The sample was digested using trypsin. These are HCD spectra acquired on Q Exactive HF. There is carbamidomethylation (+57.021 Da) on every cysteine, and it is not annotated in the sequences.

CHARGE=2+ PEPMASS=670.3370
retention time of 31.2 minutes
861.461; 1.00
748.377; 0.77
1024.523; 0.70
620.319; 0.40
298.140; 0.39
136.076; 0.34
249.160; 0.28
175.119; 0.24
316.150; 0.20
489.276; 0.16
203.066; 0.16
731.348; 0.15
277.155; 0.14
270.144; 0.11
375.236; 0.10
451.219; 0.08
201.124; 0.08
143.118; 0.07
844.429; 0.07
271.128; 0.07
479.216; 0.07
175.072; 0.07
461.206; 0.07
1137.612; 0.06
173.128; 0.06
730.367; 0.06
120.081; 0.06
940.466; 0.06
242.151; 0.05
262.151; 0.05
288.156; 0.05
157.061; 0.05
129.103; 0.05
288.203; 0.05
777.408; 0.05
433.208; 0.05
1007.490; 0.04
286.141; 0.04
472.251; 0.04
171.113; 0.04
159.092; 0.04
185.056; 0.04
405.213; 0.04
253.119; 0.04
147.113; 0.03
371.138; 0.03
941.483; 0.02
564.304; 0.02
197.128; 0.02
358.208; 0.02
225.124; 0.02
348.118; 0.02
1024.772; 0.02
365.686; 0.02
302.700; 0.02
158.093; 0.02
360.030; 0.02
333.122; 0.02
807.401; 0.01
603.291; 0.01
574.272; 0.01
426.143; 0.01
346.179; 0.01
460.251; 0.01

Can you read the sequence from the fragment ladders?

The 2+ precursor at m/z 670.3370 corresponds to a neutral mass of 1338.659 Da.

The y ladder begins at 19.018 (water plus a proton) and is read from the C-terminus:
y1 175.119: +156.101 = R
y2 288.203: +113.084 = L/I
y3 375.236: +87.033 = S
y4 489.276: +114.040 = N
y5 620.319: +131.043 = M
y6 748.377: +128.058 = Q
y7 861.461: +113.084 = L/I
y8 1024.523: +163.062 = Y
y9 1137.612: +113.089 = L/I
Subtract the last y ion from the whole peptide (MH+): 202.05 = a gap (could be D + S, in either order)

For the b series, read from the N-terminus and start from a proton (1.007):
b2 203.066: +202.059 = a gap (could be A + M, or D + S, in either order)
b3 316.150: +113.084 = L/I
b4 479.216: +163.066 = Y

The steps fix <202.059>LYLQMNSLR, where a mass stands for residues that they leave open. Any L could be I.

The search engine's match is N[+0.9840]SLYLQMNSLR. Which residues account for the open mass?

202.059: N[+0.9840]S, 202.059 by calculation
The whole peptide comes to 1338.660 Da, against 1338.659 measured.

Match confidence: 99%
Peak annotations: 175.119 y1; 288.203 y2; 375.236 y3; 489.276 y4; 620.319 y5; 748.377 y6; 861.461 y7; 1024.523 y8; 1137.612 y9; 203.066 b2; 316.150 b3; 479.216 b4; 158.093 y1-NH3; 358.208 y3-NH3; 472.251 y4-NH3; 603.291 y5-NH3; 730.367 y6-H2O; 731.348 y6-NH3; 365.686 y6-H2O 2+; 844.429 y7-NH3; 1007.490 y8-NH3; 185.056 b2-H2O; 298.140 b3-H2O; 461.206 b4-H2O; 175.072 a2; 288.156 a3; 451.219 a4; 173.128 SL-CO internal; 201.124 SL internal; 242.151 LQ internal; 249.160 LY-CO internal; 277.155 LY internal; 333.122 MNS internal; 405.213 YLQ internal; 136.076 immonium Y